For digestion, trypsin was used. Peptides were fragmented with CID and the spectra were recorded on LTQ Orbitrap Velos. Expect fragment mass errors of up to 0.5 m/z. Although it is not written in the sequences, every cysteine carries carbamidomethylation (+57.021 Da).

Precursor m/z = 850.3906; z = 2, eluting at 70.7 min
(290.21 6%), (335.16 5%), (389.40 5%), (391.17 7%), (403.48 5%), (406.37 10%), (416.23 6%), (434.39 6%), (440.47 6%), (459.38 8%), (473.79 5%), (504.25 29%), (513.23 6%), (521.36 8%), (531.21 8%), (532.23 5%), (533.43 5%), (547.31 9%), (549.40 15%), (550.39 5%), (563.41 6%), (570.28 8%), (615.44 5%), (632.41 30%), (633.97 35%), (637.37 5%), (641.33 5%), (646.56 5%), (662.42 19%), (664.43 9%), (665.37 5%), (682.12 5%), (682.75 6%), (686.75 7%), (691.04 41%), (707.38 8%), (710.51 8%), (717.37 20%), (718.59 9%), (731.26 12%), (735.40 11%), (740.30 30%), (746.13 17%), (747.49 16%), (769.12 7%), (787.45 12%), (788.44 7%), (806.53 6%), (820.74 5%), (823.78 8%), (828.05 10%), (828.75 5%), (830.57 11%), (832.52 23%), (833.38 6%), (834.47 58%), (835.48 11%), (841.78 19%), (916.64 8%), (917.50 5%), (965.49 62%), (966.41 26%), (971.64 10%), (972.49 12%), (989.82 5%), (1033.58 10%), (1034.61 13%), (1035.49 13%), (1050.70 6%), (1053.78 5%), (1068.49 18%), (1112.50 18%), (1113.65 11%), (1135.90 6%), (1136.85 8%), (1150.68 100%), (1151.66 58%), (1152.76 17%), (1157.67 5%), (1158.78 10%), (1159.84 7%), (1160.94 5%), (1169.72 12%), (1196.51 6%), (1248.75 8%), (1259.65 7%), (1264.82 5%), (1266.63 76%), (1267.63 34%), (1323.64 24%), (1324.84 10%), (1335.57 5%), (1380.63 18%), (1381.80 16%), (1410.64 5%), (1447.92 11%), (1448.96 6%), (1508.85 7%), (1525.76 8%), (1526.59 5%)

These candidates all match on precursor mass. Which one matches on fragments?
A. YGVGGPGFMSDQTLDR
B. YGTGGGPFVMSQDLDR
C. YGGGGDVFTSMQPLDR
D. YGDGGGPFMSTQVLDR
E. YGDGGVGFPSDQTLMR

Answer: A

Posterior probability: 0.99
Annotated peaks: 290.21 (y2) | 416.23 (b5-H2O) | 434.39 (b5) | 504.25 (y4) | 513.23 (b6-H2O) | 531.21 (b6) | 570.28 (b7-H2O) | 615.44 (y5-NH3) | 632.41 (y5) | 633.97 (y11²⁺) | 662.42 (y12²⁺) | 691.04 (y13²⁺) | 707.38 (a8) | 717.37 (b8-H2O) | 735.40 (b8) | 740.30 (y14²⁺) | 747.49 (y6) | 834.47 (y7) | 835.48 (y7 M+1) | 965.49 (y8) | 966.41 (y8 M+1) | 1068.49 (b11) | 1112.50 (y9) | 1113.65 (y9 M+1) | 1196.51 (b12) | 1266.63 (y11) | 1267.63 (y11 M+1) | 1323.64 (y12) | 1380.63 (y13) | 1381.80 (y13 M+1) | 1410.64 (b14) | 1525.76 (b15) | 1526.59 (b15 M+1)